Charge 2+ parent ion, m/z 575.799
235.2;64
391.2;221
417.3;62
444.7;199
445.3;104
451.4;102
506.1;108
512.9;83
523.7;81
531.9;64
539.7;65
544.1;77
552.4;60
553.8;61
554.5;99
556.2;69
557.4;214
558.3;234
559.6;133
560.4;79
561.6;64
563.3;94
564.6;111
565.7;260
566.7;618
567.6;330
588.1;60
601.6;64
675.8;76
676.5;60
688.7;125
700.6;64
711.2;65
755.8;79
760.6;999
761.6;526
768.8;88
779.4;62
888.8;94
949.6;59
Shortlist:
#1 DFQPVLEFR | good
Modifications: none
Formula: C54H79N13O15
Theoretical neutral mass: 1149.5819 Da
Share of listed intensity explained: 46%
Protein match: Alpha-1,4 glucan phosphorylase (GT35A3, D8RLY7)
Measured neutral mass: 1149.583 Da
Peak labels: a2 = 235.2; b3 = 391.2; y3 = 451.4; y4 = 564.6; p-H2O(2+) = 566.7; b6 = 700.6; y6 = 760.6; y6 13C = 761.6; y7 = 888.8

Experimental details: Derived from Selaginella moellendorffii. The sample: run type: fraction series; material: green tissue; extract: native protein extract, size exclusion chromatography; fraction: SEC fraction 03. The protease used was trypsin. Data acquired on Orbitrap Fusion Lumos. Fragment tolerance: 0.5 m/z.